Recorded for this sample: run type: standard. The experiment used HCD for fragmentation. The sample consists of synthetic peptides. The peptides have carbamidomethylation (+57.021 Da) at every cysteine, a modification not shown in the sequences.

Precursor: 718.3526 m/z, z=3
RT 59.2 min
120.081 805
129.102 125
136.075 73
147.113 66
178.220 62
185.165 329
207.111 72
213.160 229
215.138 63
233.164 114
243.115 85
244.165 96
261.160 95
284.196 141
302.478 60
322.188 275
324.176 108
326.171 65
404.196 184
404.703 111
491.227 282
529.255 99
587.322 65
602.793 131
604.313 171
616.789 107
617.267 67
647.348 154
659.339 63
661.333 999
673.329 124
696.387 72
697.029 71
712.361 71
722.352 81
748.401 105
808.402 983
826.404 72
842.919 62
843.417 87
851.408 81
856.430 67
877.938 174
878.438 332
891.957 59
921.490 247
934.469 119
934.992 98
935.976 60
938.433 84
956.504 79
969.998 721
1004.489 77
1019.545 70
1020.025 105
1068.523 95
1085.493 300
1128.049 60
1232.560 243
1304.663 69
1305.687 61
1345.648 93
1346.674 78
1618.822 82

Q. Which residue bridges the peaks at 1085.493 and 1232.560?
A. The peaks are 147.067 apart, matching phenylalanine (F) with residue mass 147.068.

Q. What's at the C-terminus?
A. Lysine [K].

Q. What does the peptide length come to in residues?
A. It has 18 residues.

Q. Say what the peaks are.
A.
y1 +K 147.113
y2 +P 244.165
y3 +C 404.196
y4 +S 491.227
y5 +I 604.313
y6 +G 661.333
y7 +F 808.402
y7++ 404.703
y8 +L 921.490
b6 722.352
b7 +E 851.408
b8 +S 938.433
b9 +F 1085.493
b10 +F 1232.560
b10++ 616.789
b11 +L 1345.648
b11++ 673.329
y1-H2O 129.102
a2 207.111
FL-CO internal 233.164
FL internal 261.160
Imm-F 120.081

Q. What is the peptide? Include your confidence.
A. FSMEKVESFFLFGISCPK
Posterior probability: 0.99
Also possible: -

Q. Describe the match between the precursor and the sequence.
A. m/z calculated: 718.3531. Resulting error: -0.6 ppm.